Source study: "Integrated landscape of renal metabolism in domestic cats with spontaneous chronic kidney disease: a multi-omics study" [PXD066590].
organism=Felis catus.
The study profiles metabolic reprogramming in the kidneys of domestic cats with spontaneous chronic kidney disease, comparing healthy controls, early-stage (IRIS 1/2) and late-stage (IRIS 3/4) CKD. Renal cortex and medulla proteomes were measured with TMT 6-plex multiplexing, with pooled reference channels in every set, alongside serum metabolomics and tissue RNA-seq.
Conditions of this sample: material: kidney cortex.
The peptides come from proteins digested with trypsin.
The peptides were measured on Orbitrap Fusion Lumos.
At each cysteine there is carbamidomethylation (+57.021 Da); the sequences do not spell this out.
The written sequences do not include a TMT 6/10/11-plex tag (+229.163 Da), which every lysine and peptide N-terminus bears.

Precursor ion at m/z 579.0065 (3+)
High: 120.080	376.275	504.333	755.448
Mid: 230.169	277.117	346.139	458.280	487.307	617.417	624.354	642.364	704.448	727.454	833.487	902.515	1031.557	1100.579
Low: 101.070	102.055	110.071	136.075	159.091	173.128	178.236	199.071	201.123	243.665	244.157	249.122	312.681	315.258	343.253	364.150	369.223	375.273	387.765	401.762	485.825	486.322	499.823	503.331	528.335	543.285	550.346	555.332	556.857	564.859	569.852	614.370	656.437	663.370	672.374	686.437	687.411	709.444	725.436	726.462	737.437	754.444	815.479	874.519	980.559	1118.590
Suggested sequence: LDPSIFESLQK - 0.99
Modified residues: only the fixed ones
Chemical formula: C74[13C]8H133N15[15N]2O23
Share of listed intensity explained: 89%
Cleavages seen: 10 of 10
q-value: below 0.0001
Protein match: RuvB-like helicase (RUVBL1, A0ABI7WRT9)
Position in protein: 172-182
What each peak is: 101.070 is Imm-Q, 102.055 is Imm-E, 120.080 is Imm-F, 173.128 is internal SI-CO, 201.123 is internal SI, 230.169 is cleaved tag, 244.157 is y2-NH3++, 249.122 is internal FE-CO, 277.117 is internal FE, 315.258 is a1, 343.253 is b1, 346.139 is internal FES-H2O, 364.150 is internal FES, 376.275 is y1, 458.280 is b2, 486.322 is y2-H2O, 487.307 is y2-NH3, 504.333 is y2, 555.332 is b3, 614.370 is a4, 617.417 is y3, 624.354 is b4-H2O, 642.364 is b4, 686.437 is y4-H2O, 704.448 is y4, 727.454 is a5, 737.437 is b5-H2O, 755.448 is b5, 815.479 is y5-H2O, 833.487 is y5, 874.519 is a6, 902.515 is b6, 980.559 is y6, 1031.557 is b7, 1100.579 is b8-H2O, 1118.590 is b8